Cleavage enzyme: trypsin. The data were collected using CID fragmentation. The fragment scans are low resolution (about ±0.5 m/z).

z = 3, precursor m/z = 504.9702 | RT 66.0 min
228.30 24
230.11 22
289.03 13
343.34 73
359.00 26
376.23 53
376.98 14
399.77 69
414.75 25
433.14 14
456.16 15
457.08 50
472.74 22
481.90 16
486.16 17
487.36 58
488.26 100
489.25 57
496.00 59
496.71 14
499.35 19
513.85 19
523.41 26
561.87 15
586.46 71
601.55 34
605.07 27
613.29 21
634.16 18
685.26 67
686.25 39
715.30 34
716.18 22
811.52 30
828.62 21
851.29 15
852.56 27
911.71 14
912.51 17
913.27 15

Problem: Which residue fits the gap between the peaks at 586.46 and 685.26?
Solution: Gap of 98.80 observed, consistent with residue mass 99.07 for valine (V).

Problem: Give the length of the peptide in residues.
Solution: A total of 11 residues.

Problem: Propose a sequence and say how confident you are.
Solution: [TMT6plex]-DQLVLNIEALR
ID confidence: 0.99

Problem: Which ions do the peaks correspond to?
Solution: 359.00 is y3 +ALR | 488.26 is y4 +E | 601.55 is y5 +I | 715.30 is y6 +N | 828.62 is y7 +L | 414.75 is y7 2+ | 586.46 is b3 +[TMT6plex]-DQL | 685.26 is b4 +V | 399.77 is b5 2+ +L | 912.51 is b6 +N | 457.08 is b6 2+ | 613.29 is b9 2+ +IEA | 686.25 is b4 isotope

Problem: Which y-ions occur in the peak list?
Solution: y3, y4, y5, y6 and y7.

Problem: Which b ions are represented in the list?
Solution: b3, b4, b5, b6 and b9.

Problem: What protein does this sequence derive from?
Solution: Liprin-alpha-1 (PPFIA1, Q13136), residues 498 to 508.

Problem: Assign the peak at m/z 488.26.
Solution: m/z 488.26 corresponds to y4, i.e. the last 4 residues (EALR), charge 1+.